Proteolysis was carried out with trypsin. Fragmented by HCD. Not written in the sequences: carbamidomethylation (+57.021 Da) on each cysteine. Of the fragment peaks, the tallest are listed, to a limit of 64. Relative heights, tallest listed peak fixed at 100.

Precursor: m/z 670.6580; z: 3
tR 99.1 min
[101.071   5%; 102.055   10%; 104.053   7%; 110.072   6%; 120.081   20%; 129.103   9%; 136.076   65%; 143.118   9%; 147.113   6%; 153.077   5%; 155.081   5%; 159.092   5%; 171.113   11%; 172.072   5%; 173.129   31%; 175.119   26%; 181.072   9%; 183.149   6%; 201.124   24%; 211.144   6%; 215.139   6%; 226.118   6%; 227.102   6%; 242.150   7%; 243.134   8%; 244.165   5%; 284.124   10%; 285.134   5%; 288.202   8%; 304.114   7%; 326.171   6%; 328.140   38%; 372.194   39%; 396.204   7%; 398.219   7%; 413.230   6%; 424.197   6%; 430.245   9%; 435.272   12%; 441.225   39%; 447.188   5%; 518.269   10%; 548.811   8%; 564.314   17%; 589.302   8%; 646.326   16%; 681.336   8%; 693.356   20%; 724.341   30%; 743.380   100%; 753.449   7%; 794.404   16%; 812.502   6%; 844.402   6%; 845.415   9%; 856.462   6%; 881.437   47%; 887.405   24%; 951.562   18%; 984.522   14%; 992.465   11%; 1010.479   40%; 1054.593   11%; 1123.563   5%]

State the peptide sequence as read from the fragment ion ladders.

The precursor has m/z 670.6580 and charge 3+, which gives a neutral mass of 2008.952 Da.

From a start of water plus a proton (19.018), the y ions read from the C-terminal end:
y1 175.119: +156.101 = R
y2 288.202: +113.083 = L/I
y3 435.272: +147.070 = F
y4 564.314: +129.042 = E
y5 693.356: +129.042 = E
y6 794.404: +101.048 = T
y7 881.437: +87.033 = S
y8 1010.479: +129.042 = E
y9 1123.563: +113.084 = L/I
Between the last y ion and the whole peptide (MH+): 886.40 = an unassigned stretch

b series, reading in from the N-terminus, initial value a proton (1.007):
b1 181.072: +180.065 = H with the terminal +43.01
b2 328.140: +147.068 = F
b3 441.225: +113.085 = L/I
b ion 724.341: +283.116 = possibly P + W
b ion 887.405: +163.064 = Y

What the steps support is (+43.01)-HFL{283.116}YLESTEEFLR; they leave the rest open. I and L are not distinguished.

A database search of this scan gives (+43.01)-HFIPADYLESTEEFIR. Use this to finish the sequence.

- PAD: calculated 283.117, observed 283.116
Peptide mass: 2008.953 Da (calculated).

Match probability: 99%
Marked peaks: immonium E = 102.055, immonium H = 110.072, immonium F = 120.081, immonium Y = 136.076, a1 = 153.077, y1 = 175.119, b1 = 181.072, internal-IP-CO = 183.149, internal-IP = 211.144, internal-LE-CO = 215.139, internal-LE = 243.134, internal-PAD = 284.124, y2 = 288.202, b2 = 328.140, a3 = 413.230, y3 = 435.272, b3 = 441.225, internal-PADY = 447.188, y4 = 564.314, y5 = 693.356, b6 = 724.341, y6 = 794.404, y7 = 881.437, b7 = 887.405, y8-H2O = 992.465, y8 = 1010.479, y9 = 1123.563